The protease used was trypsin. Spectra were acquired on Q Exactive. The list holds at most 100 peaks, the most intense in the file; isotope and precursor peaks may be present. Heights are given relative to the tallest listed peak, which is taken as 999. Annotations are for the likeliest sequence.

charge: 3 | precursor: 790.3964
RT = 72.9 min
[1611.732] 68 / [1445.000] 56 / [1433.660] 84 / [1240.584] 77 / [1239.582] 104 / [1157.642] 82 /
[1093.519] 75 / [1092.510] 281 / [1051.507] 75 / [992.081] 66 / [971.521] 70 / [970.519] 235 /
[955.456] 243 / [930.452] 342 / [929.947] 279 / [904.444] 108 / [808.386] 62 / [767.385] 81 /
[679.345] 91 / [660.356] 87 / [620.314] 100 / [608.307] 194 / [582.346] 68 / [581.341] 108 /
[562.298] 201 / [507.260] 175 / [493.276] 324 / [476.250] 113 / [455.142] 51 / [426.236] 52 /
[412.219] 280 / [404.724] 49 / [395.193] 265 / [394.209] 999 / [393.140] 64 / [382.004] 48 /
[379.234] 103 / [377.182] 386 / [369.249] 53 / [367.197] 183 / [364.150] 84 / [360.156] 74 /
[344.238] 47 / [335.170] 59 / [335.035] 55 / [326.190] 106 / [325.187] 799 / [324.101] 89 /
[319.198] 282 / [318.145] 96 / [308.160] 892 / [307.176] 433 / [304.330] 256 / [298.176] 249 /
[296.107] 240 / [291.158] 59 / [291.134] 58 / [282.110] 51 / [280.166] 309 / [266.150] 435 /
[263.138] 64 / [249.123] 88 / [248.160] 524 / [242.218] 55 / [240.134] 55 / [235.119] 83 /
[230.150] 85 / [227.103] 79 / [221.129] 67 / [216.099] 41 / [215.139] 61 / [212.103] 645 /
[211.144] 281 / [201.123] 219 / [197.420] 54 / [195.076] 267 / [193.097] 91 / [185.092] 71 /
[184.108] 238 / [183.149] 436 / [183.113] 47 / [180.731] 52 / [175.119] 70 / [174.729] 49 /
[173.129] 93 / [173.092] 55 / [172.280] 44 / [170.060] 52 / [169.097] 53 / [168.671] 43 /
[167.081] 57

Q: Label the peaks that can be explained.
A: {"173.092": "internal-AT", "173.129": "internal-LS-CO", "183.113": "internal-LS-H2O", "183.149": "internal-PL-CO", "184.108": "a2", "195.076": "b2-NH3", "201.123": "internal-LS", "211.144": "internal-PL", "212.103": "b2", "215.139": "internal-LT", "216.099": "internal-TN", "230.150": "y2-H2O", "248.160": "y2", "280.166": "internal-PLS-H2O", "298.176": "internal-PLS", "307.176": "b3-H2O", "308.160": "b3-NH3", "319.198": "y3", "325.187": "b3", "326.190": "b3 M+1", "394.209": "b4-H2O", "395.193": "b4-NH3", "412.219": "b4", "426.236": "internal-PLTN", "493.276": "b5-H2O", "507.260": "y5", "608.307": "y6", "620.314": "internal-PLTNGH", "679.345": "y7", "808.386": "y8", "929.947": "y17(2+)", "930.452": "y17(2+) M+1", "955.456": "y9", "1092.510": "y10", "1093.519": "y10 M+1", "1239.582": "y11", "1240.584": "y11 M+1", "1433.660": "y13"}

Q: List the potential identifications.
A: {"NPLSVPLTNGHFHFEATGMATK": "very strong, 99%"}

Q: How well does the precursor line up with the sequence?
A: The m/z calculates to 790.3951, so the error is +1.7 ppm.

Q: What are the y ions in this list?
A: y2, y3, y5, y6, y7, y8, y9, y10, y11, y13 and y17.

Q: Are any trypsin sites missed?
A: No site was missed.